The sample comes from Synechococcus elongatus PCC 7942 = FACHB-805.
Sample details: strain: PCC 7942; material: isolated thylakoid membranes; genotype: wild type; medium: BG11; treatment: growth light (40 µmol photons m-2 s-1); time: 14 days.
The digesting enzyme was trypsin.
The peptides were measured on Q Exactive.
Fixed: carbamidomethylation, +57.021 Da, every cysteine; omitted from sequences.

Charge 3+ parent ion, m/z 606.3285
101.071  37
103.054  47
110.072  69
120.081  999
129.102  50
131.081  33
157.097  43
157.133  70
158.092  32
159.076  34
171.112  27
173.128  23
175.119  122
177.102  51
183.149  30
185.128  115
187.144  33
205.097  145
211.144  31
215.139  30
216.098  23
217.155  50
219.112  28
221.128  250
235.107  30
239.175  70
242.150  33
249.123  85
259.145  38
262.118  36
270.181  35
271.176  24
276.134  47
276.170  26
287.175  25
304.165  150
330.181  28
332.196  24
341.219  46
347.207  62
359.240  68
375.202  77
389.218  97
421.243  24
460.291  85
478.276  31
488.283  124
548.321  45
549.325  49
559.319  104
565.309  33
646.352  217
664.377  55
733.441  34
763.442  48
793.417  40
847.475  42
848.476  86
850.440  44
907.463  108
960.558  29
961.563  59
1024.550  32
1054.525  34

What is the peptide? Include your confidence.
IGAVHSVVFGGFSAEALR, high, 99%

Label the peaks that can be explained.
imm H at 110.072; imm F at 120.081; SA-28 internal at 131.081; AL-28 internal at 157.133; y1-17 at 158.092; SA internal at 159.076; b2 at 171.112; y1 at 175.119; FG-28 internal at 177.102; AL internal at 185.128; FG internal at 205.097; FS internal at 235.107; b3 at 242.150; FGG internal at 262.118; y2-17 at 271.176; VFG internal at 304.165; b4 at 341.219; y3 at 359.240; b5 at 478.276; y4 at 488.283; y5 at 559.319; b6 at 565.309; y6 at 646.352; b7 at 664.377; b8 at 763.442; y7 at 793.417; y8 at 850.440; y9 at 907.463; b11 at 1024.550; y10 at 1054.525

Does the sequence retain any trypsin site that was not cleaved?
There are none.

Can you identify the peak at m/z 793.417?
Ion: y7. m/z: 793.417. Corresponds to the last 7 residues (FSAEALR), charge 1+.